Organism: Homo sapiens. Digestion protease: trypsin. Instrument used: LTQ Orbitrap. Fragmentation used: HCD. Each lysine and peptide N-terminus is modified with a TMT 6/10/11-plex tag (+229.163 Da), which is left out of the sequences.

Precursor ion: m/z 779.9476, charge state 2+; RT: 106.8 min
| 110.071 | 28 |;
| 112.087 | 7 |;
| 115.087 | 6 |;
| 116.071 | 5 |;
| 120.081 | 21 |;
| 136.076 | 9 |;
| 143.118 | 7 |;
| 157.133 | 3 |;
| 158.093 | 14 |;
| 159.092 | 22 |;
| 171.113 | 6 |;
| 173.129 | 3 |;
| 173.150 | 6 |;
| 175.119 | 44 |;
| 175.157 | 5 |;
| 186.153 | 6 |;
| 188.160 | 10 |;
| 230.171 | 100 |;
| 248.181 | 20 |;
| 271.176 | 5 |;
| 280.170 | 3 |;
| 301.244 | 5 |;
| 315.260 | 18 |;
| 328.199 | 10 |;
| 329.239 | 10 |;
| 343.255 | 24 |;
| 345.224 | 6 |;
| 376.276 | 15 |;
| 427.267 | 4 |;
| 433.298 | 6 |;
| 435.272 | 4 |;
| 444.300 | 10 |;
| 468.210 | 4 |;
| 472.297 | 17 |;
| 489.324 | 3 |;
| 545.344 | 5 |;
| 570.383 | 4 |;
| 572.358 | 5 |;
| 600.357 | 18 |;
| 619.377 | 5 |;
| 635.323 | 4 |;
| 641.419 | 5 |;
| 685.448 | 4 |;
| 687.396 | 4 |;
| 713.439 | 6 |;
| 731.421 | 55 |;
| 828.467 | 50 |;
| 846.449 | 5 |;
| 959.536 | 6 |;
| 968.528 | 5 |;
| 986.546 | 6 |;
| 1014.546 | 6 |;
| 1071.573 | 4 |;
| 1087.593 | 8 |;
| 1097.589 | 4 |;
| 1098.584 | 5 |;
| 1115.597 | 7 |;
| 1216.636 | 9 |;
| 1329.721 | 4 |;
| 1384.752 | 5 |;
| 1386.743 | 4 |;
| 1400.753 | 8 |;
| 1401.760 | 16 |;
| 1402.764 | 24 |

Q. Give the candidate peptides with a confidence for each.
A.
1. LEQLDWTVGLR (99%)

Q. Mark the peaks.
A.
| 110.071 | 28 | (unknown);
| 112.087 | 7 | (imm(R-NH3));
| 115.087 | 6 | (unknown);
| 116.071 | 5 | (unknown);
| 120.081 | 21 | (unknown);
| 136.076 | 9 | (unknown);
| 143.118 | 7 | (internal GL-CO);
| 157.133 | 3 | (unknown);
| 158.093 | 14 | (y1-NH3);
| 159.092 | 22 | (imm(W));
| 171.113 | 6 | (internal GL);
| 173.129 | 3 | (unknown);
| 173.150 | 6 | (unknown);
| 175.119 | 44 | (y1);
| 175.157 | 5 | (unknown);
| 186.153 | 6 | (unknown);
| 188.160 | 10 | (unknown);
| 230.171 | 100 | (intact tag);
| 248.181 | 20 | (unknown);
| 271.176 | 5 | (y2-NH3);
| 280.170 | 3 | (unknown);
| 301.244 | 5 | (unknown);
| 315.260 | 18 | (a1);
| 328.199 | 10 | (y3-NH3);
| 329.239 | 10 | (unknown);
| 343.255 | 24 | (b1);
| 345.224 | 6 | (y3);
| 376.276 | 15 | (unknown);
| 427.267 | 4 | (y4-NH3);
| 433.298 | 6 | (unknown);
| 435.272 | 4 | (unknown);
| 444.300 | 10 | (unknown);
| 468.210 | 4 | (unknown);
| 472.297 | 17 | (b2);
| 489.324 | 3 | (unknown);
| 545.344 | 5 | (y5);
| 570.383 | 4 | (unknown);
| 572.358 | 5 | (a3);
| 600.357 | 18 | (b3);
| 619.377 | 5 | (unknown);
| 635.323 | 4 | (unknown);
| 641.419 | 5 | (unknown);
| 685.448 | 4 | (a4);
| 687.396 | 4 | (unknown);
| 713.439 | 6 | (b4);
| 731.421 | 55 | (y6);
| 828.467 | 50 | (b5);
| 846.449 | 5 | (y7);
| 959.536 | 6 | (y8);
| 968.528 | 5 | (unknown);
| 986.546 | 6 | (a6);
| 1014.546 | 6 | (b6);
| 1071.573 | 4 | (unknown);
| 1087.593 | 8 | (y9);
| 1097.589 | 4 | (b7-H2O);
| 1098.584 | 5 | (b7-H2O isotope);
| 1115.597 | 7 | (b7);
| 1216.636 | 9 | (y10);
| 1329.721 | 4 | (unknown);
| 1384.752 | 5 | (unknown);
| 1386.743 | 4 | (unknown);
| 1400.753 | 8 | (unknown);
| 1401.760 | 16 | (unknown);
| 1402.764 | 24 | (unknown)

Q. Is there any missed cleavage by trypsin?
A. Count: 0.

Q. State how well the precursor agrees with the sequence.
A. We calculate m/z 779.9432, so the error is +5.7 ppm.

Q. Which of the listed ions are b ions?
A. b1, b2, b3, b4, b5, b6 and b7.

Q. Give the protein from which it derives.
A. Gem-associated protein 4 (GEMIN4, P57678), residues 763 to 773.